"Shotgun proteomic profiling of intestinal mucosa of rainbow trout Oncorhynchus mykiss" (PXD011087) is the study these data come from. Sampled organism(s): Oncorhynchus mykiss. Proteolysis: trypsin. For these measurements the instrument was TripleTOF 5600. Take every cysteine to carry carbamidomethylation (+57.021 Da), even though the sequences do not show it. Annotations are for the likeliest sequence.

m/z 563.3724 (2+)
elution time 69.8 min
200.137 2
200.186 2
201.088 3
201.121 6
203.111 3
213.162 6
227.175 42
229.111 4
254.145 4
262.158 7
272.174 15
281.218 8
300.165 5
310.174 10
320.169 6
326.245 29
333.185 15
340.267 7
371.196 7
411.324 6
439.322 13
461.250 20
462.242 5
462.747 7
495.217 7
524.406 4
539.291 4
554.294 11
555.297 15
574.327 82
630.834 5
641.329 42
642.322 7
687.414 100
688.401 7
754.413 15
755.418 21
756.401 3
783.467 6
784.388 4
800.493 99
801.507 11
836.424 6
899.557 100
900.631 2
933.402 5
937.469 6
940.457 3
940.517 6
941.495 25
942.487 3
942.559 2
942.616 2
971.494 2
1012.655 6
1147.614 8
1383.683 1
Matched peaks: 333.185 is y3 | 461.250 is y4 | 574.327 is y5 | 687.414 is y6 | 800.493 is y7 | 899.557 is y8 | 1012.655 is y9 | 227.175 is b2 | 326.245 is b3 | 439.322 is b4 | 783.467 is y7-NH3
Peptide candidates:
  LLVILLQASR (near certain)
Modified residues: none
Formula: C52H96N14O13
Monoisotopic mass: 1124.7281 Da
Matched intensity: 60%
Bond coverage: 7 of 9
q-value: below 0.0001